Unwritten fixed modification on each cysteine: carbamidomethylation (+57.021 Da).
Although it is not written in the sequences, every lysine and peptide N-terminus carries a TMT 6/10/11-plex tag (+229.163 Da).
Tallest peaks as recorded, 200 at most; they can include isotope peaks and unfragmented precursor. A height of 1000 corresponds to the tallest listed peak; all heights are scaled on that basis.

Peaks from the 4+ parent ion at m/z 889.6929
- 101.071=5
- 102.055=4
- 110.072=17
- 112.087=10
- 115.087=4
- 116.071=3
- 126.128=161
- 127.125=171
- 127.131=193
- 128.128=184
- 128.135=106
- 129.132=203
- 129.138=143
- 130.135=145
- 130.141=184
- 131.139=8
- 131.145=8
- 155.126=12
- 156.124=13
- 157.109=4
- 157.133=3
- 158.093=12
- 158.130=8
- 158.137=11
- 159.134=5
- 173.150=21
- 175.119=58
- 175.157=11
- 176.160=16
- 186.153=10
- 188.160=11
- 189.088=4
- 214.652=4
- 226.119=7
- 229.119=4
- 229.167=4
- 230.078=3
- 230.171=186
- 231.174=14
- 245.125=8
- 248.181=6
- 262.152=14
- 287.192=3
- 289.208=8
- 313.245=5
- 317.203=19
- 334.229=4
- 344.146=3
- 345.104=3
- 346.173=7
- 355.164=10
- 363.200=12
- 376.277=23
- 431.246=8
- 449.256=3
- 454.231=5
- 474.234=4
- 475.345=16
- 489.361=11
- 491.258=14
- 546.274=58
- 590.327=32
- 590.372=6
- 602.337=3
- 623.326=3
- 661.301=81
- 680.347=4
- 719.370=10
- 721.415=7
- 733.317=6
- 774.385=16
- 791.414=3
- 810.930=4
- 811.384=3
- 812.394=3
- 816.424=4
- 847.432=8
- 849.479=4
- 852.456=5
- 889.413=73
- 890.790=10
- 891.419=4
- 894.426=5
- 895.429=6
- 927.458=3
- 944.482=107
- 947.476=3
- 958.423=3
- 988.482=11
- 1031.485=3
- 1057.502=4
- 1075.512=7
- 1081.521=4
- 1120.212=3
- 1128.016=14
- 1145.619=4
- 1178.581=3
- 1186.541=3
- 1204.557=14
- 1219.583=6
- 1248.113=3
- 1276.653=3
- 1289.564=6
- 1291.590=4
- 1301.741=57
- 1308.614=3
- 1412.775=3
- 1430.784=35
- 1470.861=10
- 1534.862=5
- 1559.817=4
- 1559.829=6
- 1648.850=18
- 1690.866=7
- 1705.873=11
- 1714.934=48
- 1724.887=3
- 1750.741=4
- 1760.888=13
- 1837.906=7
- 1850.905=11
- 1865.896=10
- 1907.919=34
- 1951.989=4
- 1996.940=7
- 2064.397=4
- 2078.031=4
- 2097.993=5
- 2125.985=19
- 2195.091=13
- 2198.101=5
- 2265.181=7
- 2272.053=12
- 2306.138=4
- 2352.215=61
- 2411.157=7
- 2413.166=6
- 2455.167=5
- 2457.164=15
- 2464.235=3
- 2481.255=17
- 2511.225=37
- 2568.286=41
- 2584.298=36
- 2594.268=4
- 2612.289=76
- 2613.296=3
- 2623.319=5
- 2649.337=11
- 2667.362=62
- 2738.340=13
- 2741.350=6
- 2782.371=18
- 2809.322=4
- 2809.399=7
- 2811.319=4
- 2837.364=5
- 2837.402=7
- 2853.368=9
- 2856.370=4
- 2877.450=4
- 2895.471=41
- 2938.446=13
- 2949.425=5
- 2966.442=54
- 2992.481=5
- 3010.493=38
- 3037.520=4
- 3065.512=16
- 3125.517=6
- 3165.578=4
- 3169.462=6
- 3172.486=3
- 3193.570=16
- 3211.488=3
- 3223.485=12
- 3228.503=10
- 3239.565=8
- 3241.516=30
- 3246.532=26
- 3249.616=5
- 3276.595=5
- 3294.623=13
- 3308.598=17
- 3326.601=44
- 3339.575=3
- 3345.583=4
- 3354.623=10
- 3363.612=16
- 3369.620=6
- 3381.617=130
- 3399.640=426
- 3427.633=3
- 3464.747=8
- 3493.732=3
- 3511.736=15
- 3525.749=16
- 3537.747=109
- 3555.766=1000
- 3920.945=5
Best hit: SNDDLDVSESKGCMEEKPQEVQTSR (0.99)
Molecular formula: C137[13C]12H246N37[15N]3O55S2; Explained intensity: 72%; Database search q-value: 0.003; Residues whose order the peaks leave open: none
Peak annotations:
101.071: Imm-Q
102.055: Imm-E
112.087: Imm-R-NH3
126.128: reporter
127.125: reporter
127.131: reporter
128.128: reporter
128.135: reporter
129.132: reporter
129.138: reporter
130.135: reporter
130.141: reporter
131.139: reporter
131.145: reporter
157.109: y1-H2O
158.093: y1-NH3
175.119: y1
230.171: intact tag
231.174: intact tag M+1
245.125: y2-NH3
262.152: y2
289.208: a1
317.203: b1
344.146: int. DDL
345.104: int. NDD
346.173: y3-NH3
355.164: int. PQE
363.200: y3
431.246: b2
454.231: int. PQEV
474.234: y4-NH3
491.258: y4
546.274: b3
590.327: y5
661.301: b4
719.370: y6
774.385: b5
847.432: y7
927.458: y8-NH3
944.482: y8
988.482: b7
1057.502: b8-H2O
1075.512: b8
1128.016: b16 2+
1186.541: b9-H2O
1204.557: b9
1291.590: b10
1301.741: y9
1412.775: y10-H2O
1430.784: y10
1559.829: y11
1648.850: b11
1690.866: y12
1705.873: b12
1837.906: a13
1850.905: y13
1865.896: b13
1907.919: y14
1996.940: b14
2097.993: a15
2125.985: b15
2265.181: y15
2352.215: y16
2464.235: y17-NH3
2481.255: y17
2568.286: y18
2584.298: a17
2594.268: b17-H2O
2612.289: b17
2613.296: b17 M+1
2649.337: y19-H2O
2667.362: y19
2782.371: y20
2809.399: a19
2837.402: b19
2877.450: y21-H2O
2895.471: y21
2938.446: a20
2949.425: b20-NH3
2966.442: b20
2992.481: y22-H2O
3010.493: y22
3037.520: a21
3065.512: b21
3125.517: y23
3165.578: a22
3193.570: b22
3239.565: y24
3276.595: b23-H2O
3294.623: b23
3363.612: b24-H2O
3555.766: prec

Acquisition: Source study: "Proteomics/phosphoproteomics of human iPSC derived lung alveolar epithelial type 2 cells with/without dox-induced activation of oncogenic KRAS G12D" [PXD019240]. The sample material stems from Homo sapiens. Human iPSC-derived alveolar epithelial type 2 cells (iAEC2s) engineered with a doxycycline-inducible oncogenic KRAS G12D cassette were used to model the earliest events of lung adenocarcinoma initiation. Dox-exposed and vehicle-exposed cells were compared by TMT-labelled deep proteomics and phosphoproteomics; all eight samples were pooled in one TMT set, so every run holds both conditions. Sample conditions: strain: iPSC line with NKX2-1 GFP and SFTPC tdTomato reporters; material: iPSC-derived alveolar epithelial type 2 cells; genotype: doxycycline-inducible KRAS G12D in AAVS1; extract: whole proteome; tmt mix: doxycycline vs vehicle. The enzyme used for digestion was trypsin. The peptides were measured on Q Exactive HF-X. Fragment peaks have been charge-reduced to 1+ wherever their charge could be determined.